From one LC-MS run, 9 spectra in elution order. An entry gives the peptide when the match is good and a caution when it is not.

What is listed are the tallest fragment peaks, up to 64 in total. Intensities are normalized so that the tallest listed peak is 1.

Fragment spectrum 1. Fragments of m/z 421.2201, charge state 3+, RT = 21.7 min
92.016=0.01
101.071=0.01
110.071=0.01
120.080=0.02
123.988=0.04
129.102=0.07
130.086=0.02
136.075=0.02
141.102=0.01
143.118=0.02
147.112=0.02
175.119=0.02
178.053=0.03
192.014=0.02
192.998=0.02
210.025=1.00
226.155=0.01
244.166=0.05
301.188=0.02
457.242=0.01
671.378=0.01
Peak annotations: 129.102 [a1]; 130.086 [y1-17]; 147.112 [y1]; 226.155 [y2-18]; 244.166 [y2]; 457.242 [b4]
Rank 1: (+57.02)-VKGDVDM(+15.99)SLPK, probability 25%; or VKGD(+57.02)VDM(+15.99)SLPK, probability 10%
Too few site-determining ions to place the modification firmly.

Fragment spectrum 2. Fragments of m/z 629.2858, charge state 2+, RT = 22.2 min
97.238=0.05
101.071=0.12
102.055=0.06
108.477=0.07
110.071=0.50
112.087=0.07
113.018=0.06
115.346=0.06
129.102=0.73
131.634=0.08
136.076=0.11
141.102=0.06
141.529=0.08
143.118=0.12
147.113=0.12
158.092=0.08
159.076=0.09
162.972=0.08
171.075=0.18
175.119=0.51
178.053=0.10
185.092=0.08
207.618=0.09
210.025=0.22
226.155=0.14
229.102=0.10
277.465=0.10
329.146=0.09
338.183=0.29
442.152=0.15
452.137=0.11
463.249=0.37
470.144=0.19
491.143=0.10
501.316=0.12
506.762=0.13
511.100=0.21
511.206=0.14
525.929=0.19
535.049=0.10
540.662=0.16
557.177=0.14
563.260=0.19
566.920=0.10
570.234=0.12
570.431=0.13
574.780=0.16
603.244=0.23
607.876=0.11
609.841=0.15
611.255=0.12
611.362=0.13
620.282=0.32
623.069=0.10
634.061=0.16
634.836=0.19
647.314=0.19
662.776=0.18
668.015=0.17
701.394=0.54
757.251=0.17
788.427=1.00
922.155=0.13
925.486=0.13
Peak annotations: 102.055 [immonium E]; 110.071 [immonium H]; 112.087 [immonium R-17]; 158.092 [y1-17]; 175.119 [y1]; 442.152 [a4]; 452.137 [b4-18]; 463.249 [y9^2+]; 470.144 [b4]; 501.316 [y5]; 506.762 [y10^2+]; 557.177 [b5]; 620.282 [p-18^2+]; 701.394 [y7]; 757.251 [b7]; 788.427 [y8]; 925.486 [y9]
Rank 1: (+27.99)-C(+57.02)GSHSAELAAAR, probability 80%; or C(+57.02)GS(+27.99)HSAELAAAR, probability 5%
Too few site-determining ions to place the modification firmly.

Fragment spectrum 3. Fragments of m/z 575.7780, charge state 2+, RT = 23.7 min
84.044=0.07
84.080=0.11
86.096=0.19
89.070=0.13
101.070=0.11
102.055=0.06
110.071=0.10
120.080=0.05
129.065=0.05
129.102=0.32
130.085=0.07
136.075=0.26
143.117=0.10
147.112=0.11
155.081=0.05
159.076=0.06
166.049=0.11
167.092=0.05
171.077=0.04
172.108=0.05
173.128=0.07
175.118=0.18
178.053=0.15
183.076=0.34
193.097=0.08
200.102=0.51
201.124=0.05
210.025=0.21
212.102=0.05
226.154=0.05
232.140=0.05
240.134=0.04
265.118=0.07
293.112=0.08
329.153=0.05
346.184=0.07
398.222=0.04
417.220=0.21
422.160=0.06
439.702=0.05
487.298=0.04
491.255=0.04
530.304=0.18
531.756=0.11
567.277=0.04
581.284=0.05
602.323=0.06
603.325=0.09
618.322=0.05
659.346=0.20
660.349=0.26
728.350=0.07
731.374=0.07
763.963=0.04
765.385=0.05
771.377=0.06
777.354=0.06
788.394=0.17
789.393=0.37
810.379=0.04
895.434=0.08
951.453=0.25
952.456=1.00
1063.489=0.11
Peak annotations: 84.044 [immonium E-18]; 86.096 [immonium L/I]; 101.070 [immonium Q]; 102.055 [immonium E]; 136.075 [immonium Y]; 172.108 [a2]; 175.118 [y1]; 183.076 [b2-17]; 200.102 [b2]; 487.298 [y4]; 659.346 [y5]; 788.394 [y6]; 951.453 [y7]
Rank 1: AQYED(+57.02)IAQR, probability 60%; or AQYE(+57.02)DIAQR, probability 15%
Too few site-determining ions to place the modification firmly.

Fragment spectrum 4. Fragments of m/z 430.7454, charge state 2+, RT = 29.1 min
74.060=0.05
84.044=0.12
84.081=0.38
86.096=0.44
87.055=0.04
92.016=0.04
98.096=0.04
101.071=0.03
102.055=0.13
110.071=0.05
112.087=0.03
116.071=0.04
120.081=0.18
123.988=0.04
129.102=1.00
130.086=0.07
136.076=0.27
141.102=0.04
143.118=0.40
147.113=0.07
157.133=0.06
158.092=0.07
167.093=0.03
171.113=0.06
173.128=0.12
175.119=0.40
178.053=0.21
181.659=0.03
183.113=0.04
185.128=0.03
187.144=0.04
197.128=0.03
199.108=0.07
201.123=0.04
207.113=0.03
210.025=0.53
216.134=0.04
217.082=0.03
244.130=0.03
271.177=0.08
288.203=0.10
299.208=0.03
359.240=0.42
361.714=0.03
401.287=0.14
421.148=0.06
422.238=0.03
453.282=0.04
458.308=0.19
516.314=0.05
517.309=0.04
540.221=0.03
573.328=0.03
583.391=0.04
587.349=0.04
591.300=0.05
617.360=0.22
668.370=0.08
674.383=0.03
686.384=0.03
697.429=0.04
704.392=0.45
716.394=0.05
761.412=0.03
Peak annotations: 74.060 [immonium T]; 86.096 [immonium L/I]; 112.087 [immonium R-17]; 129.102 [a1]; 158.092 [y1-17]; 175.119 [y1]; 216.134 [a2]; 217.082 [internal TD]; 244.130 [b2]; 271.177 [y2-17]; 288.203 [y2]; 401.287 [y3]; 516.314 [y4]; 617.360 [y5]; 704.392 [y6]
Rank 1: (+57.02)-VSTDLLR, probability 75%

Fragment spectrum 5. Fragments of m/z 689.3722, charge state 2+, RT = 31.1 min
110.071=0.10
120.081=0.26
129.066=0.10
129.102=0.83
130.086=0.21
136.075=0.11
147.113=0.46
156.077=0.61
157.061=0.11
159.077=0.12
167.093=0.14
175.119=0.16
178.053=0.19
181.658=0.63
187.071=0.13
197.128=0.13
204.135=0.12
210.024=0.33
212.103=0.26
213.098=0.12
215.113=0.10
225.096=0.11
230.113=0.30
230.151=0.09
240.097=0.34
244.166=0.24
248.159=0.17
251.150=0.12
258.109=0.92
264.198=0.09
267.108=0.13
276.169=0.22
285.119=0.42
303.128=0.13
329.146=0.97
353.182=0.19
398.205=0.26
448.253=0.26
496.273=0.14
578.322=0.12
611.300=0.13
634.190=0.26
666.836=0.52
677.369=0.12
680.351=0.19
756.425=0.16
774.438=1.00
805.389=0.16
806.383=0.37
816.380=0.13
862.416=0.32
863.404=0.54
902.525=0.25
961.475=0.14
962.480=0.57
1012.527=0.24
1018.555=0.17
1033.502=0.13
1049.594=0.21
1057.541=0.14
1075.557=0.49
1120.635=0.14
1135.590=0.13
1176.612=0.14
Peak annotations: 120.081 [immonium F]; 129.102 [y1-18]; 130.086 [y1-17]; 147.113 [y1]; 159.077 [a2]; 187.071 [b2]; 230.113 [a3]; 240.097 [b3-18]; 258.109 [b3]; 329.146 [b4]; 756.425 [y8-18]; 774.438 [y8]; 902.525 [y9]; 1049.594 [y10]; 1120.635 [y11]
Rank 1: (+27.99)-SAAAFKPVGSTSVK, probability 60%; or S(+27.99)AAAFKPVGSTSVK, probability 20%
Too few site-determining ions to place the modification firmly.

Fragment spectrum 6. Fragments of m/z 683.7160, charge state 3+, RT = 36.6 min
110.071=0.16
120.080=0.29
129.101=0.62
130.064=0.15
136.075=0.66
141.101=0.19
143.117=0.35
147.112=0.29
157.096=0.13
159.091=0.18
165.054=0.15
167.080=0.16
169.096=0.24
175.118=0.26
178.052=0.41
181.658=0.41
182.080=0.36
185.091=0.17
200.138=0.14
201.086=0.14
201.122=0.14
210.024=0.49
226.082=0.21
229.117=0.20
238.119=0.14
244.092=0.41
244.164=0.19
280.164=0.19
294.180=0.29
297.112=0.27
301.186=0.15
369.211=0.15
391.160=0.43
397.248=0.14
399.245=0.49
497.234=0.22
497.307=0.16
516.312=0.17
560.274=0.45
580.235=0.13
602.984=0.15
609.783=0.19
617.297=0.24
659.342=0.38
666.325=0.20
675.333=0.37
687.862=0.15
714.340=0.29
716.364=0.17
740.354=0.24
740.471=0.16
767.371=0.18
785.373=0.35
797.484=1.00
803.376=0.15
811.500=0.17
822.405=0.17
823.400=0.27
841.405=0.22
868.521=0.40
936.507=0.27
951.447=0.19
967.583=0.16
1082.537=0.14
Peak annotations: 129.101 [y1-18]; 147.112 [y1]; 244.164 [y2]; 369.211 [internal APSL]; 399.245 [y7^2+]; 516.312 [y4]; 714.340 [b7]; 767.371 [b8-18]; 785.373 [b8]; 797.484 [y7]; 868.521 [y8]; 951.447 [b10-18]; 967.583 [y9]; 1082.537 [b11]
Rank 1: QGQETAVAPSLVAPALSK(+57.02)PK, probability 40%

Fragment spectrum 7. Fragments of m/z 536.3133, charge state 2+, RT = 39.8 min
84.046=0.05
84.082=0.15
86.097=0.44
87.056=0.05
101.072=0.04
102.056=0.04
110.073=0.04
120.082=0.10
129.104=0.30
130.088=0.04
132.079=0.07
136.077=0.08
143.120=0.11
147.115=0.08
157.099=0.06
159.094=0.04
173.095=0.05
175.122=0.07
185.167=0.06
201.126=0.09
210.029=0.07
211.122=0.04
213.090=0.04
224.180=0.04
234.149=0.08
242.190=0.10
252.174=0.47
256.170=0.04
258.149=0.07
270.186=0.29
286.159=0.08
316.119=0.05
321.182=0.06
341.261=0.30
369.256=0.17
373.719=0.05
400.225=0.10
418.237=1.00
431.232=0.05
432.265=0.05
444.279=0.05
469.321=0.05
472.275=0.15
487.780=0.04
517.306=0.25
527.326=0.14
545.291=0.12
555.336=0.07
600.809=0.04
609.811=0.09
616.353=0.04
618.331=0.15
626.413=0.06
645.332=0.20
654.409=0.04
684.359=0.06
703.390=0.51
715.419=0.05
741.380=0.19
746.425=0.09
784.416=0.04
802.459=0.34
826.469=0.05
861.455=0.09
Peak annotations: 84.082 [immonium K-17]; 86.097 [immonium L/I]; 129.104 [a1]; 130.088 [y1-17]; 147.115 [y1]; 159.094 [immonium W]; 234.149 [y2]; 242.190 [a2]; 252.174 [b2-18]; 270.186 [b2]; 286.159 [internal VW]; 321.182 [y3]; 341.261 [a3]; 369.256 [b3]; 400.225 [y4-18]; 418.237 [y4]; 517.306 [y5]; 555.336 [b4]; 626.413 [a5]; 654.409 [b5]; 703.390 [y6]; 802.459 [y7]
Rank 1: K(+27.99)LVWVPSSK, probability 60%; or (+27.99)-KLVWVPSSK, probability 30%
Too few site-determining ions to place the modification firmly.

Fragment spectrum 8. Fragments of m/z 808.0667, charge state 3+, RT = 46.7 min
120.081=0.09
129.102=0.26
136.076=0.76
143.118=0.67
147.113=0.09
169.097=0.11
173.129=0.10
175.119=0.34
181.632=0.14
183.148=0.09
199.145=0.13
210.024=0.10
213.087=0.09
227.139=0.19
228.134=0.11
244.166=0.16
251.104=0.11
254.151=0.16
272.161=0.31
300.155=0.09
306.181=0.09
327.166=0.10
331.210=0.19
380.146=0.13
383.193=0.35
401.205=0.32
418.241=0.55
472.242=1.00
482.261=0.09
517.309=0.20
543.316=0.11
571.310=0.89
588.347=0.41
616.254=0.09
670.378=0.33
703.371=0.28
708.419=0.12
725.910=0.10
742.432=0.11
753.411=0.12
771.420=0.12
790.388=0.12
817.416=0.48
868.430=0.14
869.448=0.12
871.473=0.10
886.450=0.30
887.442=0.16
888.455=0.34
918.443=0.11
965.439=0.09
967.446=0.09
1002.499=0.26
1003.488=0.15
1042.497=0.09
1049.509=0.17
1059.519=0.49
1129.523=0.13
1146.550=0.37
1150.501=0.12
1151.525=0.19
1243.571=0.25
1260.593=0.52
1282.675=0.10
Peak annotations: 136.076 [immonium Y]; 143.118 [a1]; 175.119 [y1]; 199.145 [internal VV]; 228.134 [internal LN]; 244.166 [a2]; 254.151 [b2-18]; 272.161 [b2]; 300.155 [internal EAV]; 331.210 [y3]; 380.146 [internal TDY]; 383.193 [b3-18]; 401.205 [b3]; 418.241 [y4]; 472.242 [b4]; 517.309 [y5]; 543.316 [a5]; 571.310 [b5]; 588.347 [y6]; 670.378 [b6]; 703.371 [y7]; 753.411 [b7-18]; 771.420 [b7]; 817.416 [y8]; 886.450 [b8]; 888.455 [y9]; 1002.499 [y10]; 1042.497 [y11-17]; 1049.509 [b9]; 1059.519 [y11]; 1129.523 [y12-17]; 1146.550 [y12]; 1243.571 [y13-17]; 1260.593 [y13]
Rank 1: (+57.02)-LTEAVVTDYLNSGNANDAVSGVR, probability 70%

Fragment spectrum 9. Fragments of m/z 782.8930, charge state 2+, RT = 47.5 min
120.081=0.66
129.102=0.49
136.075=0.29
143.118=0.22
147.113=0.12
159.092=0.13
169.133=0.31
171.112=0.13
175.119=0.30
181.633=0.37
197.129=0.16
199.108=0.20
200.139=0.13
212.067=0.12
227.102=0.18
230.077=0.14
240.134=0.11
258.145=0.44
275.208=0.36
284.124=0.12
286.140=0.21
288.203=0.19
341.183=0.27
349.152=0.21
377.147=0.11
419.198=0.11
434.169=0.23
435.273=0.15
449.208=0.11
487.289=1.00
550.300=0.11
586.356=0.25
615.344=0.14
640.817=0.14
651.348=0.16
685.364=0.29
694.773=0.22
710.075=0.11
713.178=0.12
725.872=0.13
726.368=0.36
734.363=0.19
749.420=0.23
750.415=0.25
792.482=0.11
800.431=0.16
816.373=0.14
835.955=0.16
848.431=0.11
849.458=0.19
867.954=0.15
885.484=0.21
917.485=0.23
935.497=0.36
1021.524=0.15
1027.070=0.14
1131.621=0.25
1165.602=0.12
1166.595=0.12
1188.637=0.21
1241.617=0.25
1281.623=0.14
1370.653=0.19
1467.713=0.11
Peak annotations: 120.081 [immonium F]; 129.102 [y1-18]; 136.075 [immonium Y]; 147.113 [y1]; 159.092 [immonium W]; 212.067 [b2-18]; 230.077 [b2]; 275.208 [y2]; 341.183 [internal PDK]; 349.152 [a3]; 377.147 [b3]; 434.169 [b4]; 487.289 [y4]; 586.356 [y5]; 749.420 [y6]; 816.373 [b7]; 917.485 [y7-18]; 935.497 [y7]; 1131.621 [y9]; 1188.637 [y10]
Rank 1: (+27.99)-SNFGPVWYVPDKK, probability 85%; or S(+27.99)NFGPVWYVPDKK, probability 5%
Too few site-determining ions to place the modification firmly.
Formula: C75H105N17O20 | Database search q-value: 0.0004

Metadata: This one is from Mus musculus. The sample: material: keratinocytes; genotype: Cre-inducible TurboID-MAP3K1 transgenic. The protease used was trypsin. The fragmentation method was HCD, and the measurements were made on Orbitrap Eclipse.